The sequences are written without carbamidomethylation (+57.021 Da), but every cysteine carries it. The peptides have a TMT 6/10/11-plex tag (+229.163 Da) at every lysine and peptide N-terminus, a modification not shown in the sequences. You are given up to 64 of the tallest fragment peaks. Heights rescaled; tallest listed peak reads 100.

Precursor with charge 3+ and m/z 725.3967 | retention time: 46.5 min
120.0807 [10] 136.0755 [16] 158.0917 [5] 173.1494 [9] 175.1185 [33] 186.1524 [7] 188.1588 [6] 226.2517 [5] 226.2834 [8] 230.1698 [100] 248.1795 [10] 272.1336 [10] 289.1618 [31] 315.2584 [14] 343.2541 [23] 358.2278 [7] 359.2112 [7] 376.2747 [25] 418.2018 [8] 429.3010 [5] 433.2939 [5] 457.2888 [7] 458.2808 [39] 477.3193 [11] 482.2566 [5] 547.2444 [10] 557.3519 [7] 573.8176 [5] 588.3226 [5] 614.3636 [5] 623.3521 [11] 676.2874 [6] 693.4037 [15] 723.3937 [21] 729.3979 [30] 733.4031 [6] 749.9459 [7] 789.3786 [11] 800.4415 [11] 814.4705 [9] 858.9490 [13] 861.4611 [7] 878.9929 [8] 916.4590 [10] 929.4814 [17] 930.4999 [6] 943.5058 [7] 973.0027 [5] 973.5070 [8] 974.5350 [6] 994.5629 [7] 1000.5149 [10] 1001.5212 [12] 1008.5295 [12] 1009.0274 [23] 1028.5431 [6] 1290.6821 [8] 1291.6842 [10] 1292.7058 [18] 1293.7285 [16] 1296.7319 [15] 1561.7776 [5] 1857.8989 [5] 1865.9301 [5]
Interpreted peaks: {"y1 +R": 175.1185, "y2 +N": 289.1618, "y3 +E": 418.2018, "y4 +E": 547.2444, "y5 +E": 676.2874, "y6 +L": 789.3786, "y7^2 +K": 573.8176, "y8^2 +V": 623.3521, "y10^2 +AE": 723.3937, "y13^2 +VGN[+0.9840]": 858.9490, "y14^2 +D": 916.4590, "b1 +L": 343.2541, "b2 +D": 458.2808, "b3 +V": 557.3519, "b4 +G": 614.3636, "b5 +N[+0.9840]": 729.3979, "b6 +A": 800.4415, "b7 +E": 929.4814, "b8 +V": 1028.5431, "b9^2 +K": 693.4037, "b10^2 +L": 749.9459, "b11^2 +E": 814.4705, "b12^2 +E": 878.9929, "b13^2 +E": 943.5058, "b14^2 +N": 1000.5149, "y1-NH3": 158.0917, "y2-NH3": 272.1336, "a1": 315.2584, "tag ion": 230.1698}
Possible identities:
1. LDVGN[+0.9840]AEVKLEEENR	secure, 99%
Molecular formula: C87[13C]8H158N22[15N]2O33
Calculated mass: 2173.1632 Da
Source protein: B-cell receptor-associated protein 31 (BCAP31, P51572)
Location: 168-182
Measured neutral mass: 2173.168 Da
Stretches of unproven order: none

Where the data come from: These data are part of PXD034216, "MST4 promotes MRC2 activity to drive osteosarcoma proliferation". The analysed material came from Homo sapiens. Experimental condition: strain: SaOS-2; material: osteosarcoma cells; tmt mix: MST4 overexpression and empty vector control, three replicates each. The enzyme used for digestion was trypsin. Spectra from Orbitrap Fusion, fragmentation method HCD.